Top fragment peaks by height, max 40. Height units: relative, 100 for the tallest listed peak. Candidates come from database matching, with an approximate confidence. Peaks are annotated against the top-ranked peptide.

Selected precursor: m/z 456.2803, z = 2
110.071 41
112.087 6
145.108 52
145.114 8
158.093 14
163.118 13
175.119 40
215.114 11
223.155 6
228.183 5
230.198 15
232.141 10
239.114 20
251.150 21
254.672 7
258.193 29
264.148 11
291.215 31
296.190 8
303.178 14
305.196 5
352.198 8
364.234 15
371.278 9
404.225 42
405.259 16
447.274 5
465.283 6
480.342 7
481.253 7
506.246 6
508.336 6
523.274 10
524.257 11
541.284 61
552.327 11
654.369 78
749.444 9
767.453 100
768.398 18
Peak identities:
110.071: imm. H
112.087: imm. R-NH3
145.108: intact tag
158.093: y1-NH3
175.119: y1
215.114: y2-NH3
223.155: internal LH-CO
230.198: a1
232.141: y2
239.114: internal HT
251.150: internal LH
258.193: b1
296.190: b4-H2O++
303.178: y3
305.196: b4++
352.198: internal LHT
371.278: b2
404.225: y4
447.274: parent-H2O++
480.342: a3
508.336: b3
523.274: y5-H2O
524.257: y5-NH3
541.284: y5
654.369: y6
Call: (itraq4)-LLHTAGR (98%)
Mods: an iTRAQ 4-plex tag on the N-terminus
Calculated mass: 910.5470 Da
Backbone bonds with an ion: 6 of 6
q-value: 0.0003
Order taken from the database: none

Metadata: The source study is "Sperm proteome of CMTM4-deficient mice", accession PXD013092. Species: Mus musculus. Recorded for this sample: material: sperm; itraq mix: Cmtm4 knockout and wild type. Digestion was done with trypsin. The data come from Q Exactive.